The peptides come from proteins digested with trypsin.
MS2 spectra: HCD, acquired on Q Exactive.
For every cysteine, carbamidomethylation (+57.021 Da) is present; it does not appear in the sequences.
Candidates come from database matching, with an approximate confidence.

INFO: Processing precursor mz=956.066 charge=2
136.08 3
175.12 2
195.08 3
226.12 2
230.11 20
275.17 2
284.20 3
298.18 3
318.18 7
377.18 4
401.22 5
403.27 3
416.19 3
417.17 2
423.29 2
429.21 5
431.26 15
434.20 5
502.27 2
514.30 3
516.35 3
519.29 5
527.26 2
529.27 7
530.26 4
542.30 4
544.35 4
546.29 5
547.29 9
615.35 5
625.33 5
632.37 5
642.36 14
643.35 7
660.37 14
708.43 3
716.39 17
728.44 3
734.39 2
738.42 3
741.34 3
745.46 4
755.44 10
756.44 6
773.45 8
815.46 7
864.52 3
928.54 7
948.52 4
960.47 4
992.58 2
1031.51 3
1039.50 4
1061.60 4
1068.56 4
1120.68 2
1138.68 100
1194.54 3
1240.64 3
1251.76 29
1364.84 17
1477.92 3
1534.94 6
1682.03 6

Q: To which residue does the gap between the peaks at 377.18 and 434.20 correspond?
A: The distance between the peaks is 57.02, which fits the residue mass of glycine (G), 57.02.

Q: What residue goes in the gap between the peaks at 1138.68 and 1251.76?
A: A residue mass of 113.08, that of leucine or isoleucine (L/I), matches the observed gap of 113.08.

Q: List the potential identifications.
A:
  TQFGLLLPILVGLDGVQK: very strong

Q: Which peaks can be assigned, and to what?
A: b2 = 230.11; y2 = 275.17; GLL internal = 284.20; FGL internal = 318.18; b3 = 377.18; b4-H2O = 416.19; b4-NH3 = 417.17; PILV internal = 423.29; y4 = 431.26; b4 = 434.20; a5 = 519.29; b5-H2O = 529.27; b5-NH3 = 530.26; y5 = 546.29; b5 = 547.29; a6 = 632.37; b6-H2O = 642.36; b6 = 660.37; y7 = 716.39; a7 = 745.46; b7-H2O = 755.44; b7 = 773.45; y8 = 815.46; y9 = 928.54; y11-H2O = 1120.68; y11 = 1138.68; y12 = 1251.76; y13 = 1364.84; y14 = 1477.92; y15 = 1534.94; y16 = 1682.03

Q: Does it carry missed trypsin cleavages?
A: Missed sites: 0.

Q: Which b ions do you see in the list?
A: b2, b3, b4, b5, b6 and b7.